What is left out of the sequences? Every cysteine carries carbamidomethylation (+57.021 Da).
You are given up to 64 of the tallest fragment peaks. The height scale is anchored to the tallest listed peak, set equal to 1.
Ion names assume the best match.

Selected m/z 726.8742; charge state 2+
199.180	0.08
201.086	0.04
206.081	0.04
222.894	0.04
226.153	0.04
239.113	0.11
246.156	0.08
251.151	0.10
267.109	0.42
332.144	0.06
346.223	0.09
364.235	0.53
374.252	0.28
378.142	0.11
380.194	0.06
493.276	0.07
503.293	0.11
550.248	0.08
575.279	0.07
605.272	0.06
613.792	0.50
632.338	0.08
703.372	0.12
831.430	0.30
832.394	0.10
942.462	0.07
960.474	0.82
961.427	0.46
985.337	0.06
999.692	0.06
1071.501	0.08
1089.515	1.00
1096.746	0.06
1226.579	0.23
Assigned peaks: y3 +ARK 374.25 | y4 +E 503.29 | y5 +E 632.34 | y6 +A 703.37 | y7 +Q 831.43 | y8 +E 960.47 | y9 +E 1089.52 | y10 +H 1226.58 | y10^2 613.79 | b3 +LLH 364.24 | b4 +E 493.28 | y8-H2O 942.46 | y9-H2O 1071.50 | y10-NH3^2 605.27 | b3-H2O 346.22 | a2 199.18 | internal AE 201.09 | internal HE-CO 239.11 | internal LH 251.15 | internal HE 267.11 | internal LHE 380.19
Peptide candidates: {"LLHEEQAEEARK": 0.99}
Modified residues: none | Molecular formula: C61H101N19O22 | Calculated monoisotopic mass: 1451.7369 Da | Explained intensity: 80% | Backbone bonds with an ion: 8 of 11 | From protein: Cilia- and flagella-associated protein 53 (LMXM_23_1450, E9AWH7) | Protein positions: 236-247 | Stretches of unproven order: A10-K12

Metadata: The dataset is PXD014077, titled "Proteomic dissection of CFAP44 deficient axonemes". Species of origin: Leishmania mexicana MHOM/GT/2001/U1103. The sample: strain: MHOM/GT/2001/U1103 Cas9 T7; material: flagellar skeletons (axonemes) of promastigotes; genotype: parental (Cas9 T7); extract: detergent- and salt-insoluble flagellar skeleton fraction. The sample was digested using trypsin. Mass spectrometer Q Exactive, fragmentation HCD.